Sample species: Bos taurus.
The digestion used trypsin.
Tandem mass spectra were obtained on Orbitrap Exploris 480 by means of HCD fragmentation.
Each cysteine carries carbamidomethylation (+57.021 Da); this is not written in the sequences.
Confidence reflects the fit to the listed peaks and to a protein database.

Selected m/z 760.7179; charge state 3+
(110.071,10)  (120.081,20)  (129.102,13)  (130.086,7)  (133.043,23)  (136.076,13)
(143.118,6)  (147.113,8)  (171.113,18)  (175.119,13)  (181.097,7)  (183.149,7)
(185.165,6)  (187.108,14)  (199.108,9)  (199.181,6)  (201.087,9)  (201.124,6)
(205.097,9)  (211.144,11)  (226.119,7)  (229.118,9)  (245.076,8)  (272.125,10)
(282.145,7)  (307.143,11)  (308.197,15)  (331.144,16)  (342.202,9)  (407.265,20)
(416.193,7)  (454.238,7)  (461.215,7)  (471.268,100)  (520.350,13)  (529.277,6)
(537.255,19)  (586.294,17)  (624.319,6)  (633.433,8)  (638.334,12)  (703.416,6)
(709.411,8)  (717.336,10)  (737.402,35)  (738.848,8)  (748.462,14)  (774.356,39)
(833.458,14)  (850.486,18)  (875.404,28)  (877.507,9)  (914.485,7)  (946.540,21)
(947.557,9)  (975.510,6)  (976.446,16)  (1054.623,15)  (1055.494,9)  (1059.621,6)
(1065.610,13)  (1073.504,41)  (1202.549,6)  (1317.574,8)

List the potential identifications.
IGCPPLVLLDEPTTGMDPQAR
Probability: 0.99
Not ruled out: nothing close

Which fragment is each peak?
[(175.119, "y1 +R"), (471.268, "y4 +PQA"), (586.294, "y5 +D"), (717.336, "y6 +M"), (774.356, "y7 +G"), (875.404, "y8 +T"), (976.446, "y9 +T"), (1073.504, "y10 +P"), (537.255, "y10^2+"), (1202.549, "y11 +E"), (1317.574, "y12 +D"), (975.510, "y18^2+"), (171.113, "b2 +IG"), (331.144, "b3 +C"), (638.334, "b6 +PPL"), (737.402, "b7 +V"), (850.486, "b8 +L"), (454.238, "y4-NH3"), (1055.494, "y10-H2O"), (143.118, "a2"), (709.411, "a7"), (181.097, "int(PT-H2O)"), (183.149, "int(PL-CO)"), (199.108, "int(PT)"), (201.124, "int(LD-CO)"), (211.144, "int(PL)"), (226.119, "int(PQ)"), (229.118, "int(LD)"), (245.076, "int(DE)"), (308.197, "int(PPL)"), (342.202, "int(LLD)"), (407.265, "int(PPLV)"), (520.350, "int(PPLVL)"), (633.433, "int(PPLVLL)"), (133.043, "Imm-C(cam)")]